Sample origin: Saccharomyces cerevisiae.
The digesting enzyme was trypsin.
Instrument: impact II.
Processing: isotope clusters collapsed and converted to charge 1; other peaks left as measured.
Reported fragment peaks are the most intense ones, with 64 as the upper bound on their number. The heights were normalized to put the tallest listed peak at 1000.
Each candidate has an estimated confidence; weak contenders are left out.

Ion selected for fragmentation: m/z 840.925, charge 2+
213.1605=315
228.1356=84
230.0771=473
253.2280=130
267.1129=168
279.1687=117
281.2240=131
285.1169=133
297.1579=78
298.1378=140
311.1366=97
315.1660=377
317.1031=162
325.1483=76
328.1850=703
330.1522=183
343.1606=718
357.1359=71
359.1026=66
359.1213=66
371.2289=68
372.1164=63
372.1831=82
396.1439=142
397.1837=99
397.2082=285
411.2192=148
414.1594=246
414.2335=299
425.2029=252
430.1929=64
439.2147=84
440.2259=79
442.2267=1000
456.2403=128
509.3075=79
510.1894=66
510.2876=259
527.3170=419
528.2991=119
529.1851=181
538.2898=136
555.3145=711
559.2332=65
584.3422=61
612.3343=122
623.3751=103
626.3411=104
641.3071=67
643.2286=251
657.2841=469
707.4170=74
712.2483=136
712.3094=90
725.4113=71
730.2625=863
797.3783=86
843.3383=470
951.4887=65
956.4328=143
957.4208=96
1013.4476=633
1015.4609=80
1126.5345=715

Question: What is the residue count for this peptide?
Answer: A total of 15 residues.

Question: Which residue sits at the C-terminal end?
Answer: H (histidine).

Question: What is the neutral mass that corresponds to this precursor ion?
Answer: 1679.835 Da, which is the difference m/z − 1.00728 multiplied by 2.

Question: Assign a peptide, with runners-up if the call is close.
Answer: IVDNIIGLLSNDEEH
Posterior probability: 0.99
Could also be: none close

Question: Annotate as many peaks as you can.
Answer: 442.2267 (b4), 730.2625 (y6), 343.1606 (int DNI), 1126.5345 (y10), 555.3145 (b5), 328.1850 (b3), 1013.4476 (y9), 230.0771 (int DN), 843.3383 (y7), 527.3170 (a5), 315.1660 (int LSN), 213.1605 (b2), 414.2335 (a4), 425.2029 (b4-NH3), 643.2286 (y5), 414.1594 (y3), 529.1851 (y4), 267.1129 (y2-H2O), 956.4328 (y8), 396.1439 (y3-H2O), 538.2898 (b5-NH3), 712.2483 (y6-H2O), 285.1169 (y2), 456.2403 (int DNII), 707.4170 (b7-H2O), 725.4113 (b7), 371.2289 (int GLLS), 430.1929 (int LSND)